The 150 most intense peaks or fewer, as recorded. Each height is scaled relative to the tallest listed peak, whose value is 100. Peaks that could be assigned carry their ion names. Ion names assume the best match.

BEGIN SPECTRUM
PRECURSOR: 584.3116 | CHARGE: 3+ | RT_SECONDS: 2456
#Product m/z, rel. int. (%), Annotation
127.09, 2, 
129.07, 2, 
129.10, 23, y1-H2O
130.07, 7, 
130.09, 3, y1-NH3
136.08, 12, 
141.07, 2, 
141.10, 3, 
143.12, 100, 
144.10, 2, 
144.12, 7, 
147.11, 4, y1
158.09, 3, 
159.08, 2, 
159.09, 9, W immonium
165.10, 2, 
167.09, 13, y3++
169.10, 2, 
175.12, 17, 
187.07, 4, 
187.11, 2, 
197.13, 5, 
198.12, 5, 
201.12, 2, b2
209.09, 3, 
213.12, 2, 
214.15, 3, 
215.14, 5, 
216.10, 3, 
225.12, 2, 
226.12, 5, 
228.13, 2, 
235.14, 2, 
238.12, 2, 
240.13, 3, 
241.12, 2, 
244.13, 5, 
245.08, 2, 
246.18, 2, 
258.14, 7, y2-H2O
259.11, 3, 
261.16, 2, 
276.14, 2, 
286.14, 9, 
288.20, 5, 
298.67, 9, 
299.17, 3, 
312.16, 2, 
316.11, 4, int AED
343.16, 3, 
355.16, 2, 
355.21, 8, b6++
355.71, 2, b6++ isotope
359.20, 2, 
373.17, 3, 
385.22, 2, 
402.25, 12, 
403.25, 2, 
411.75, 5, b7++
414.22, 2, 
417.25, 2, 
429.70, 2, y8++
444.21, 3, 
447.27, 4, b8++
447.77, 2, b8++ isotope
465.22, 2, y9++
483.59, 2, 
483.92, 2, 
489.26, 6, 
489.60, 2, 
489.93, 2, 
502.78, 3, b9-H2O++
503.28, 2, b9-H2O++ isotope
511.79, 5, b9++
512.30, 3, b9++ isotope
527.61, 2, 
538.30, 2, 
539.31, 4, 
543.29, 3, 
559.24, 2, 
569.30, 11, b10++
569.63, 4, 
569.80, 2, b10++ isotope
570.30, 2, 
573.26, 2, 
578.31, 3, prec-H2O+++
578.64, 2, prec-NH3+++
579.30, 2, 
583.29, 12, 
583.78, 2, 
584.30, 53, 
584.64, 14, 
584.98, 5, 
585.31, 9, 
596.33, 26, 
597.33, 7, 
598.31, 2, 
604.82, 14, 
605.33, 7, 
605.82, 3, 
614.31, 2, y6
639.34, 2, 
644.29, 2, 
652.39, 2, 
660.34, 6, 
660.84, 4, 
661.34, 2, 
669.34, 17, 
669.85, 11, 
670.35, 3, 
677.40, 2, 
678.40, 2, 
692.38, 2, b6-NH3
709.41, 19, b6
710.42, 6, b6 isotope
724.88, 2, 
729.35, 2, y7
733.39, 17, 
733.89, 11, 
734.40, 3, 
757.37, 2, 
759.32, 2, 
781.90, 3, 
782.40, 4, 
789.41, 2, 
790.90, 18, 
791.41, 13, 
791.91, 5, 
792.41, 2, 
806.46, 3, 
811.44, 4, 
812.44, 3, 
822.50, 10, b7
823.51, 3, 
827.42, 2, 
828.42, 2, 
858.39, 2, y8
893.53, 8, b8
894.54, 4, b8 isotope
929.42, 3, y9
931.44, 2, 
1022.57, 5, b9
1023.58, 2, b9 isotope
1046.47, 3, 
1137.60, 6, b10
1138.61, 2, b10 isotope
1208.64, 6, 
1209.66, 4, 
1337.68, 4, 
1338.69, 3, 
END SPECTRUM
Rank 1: TVPWKPLAEDSPPGQ(+0.98)K, probability 0.40
Measured neutral mass: 1749.913 Da

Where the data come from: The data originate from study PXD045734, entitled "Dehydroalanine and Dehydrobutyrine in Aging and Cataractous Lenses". The origin of the sample is Homo sapiens. Conditions of this sample: material: lens fiber cells; extract: urea-insoluble fraction; lens region: cortex. Proteolysis was carried out with trypsin. Fragmentation was carried out by HCD, with Q Exactive as the instrument.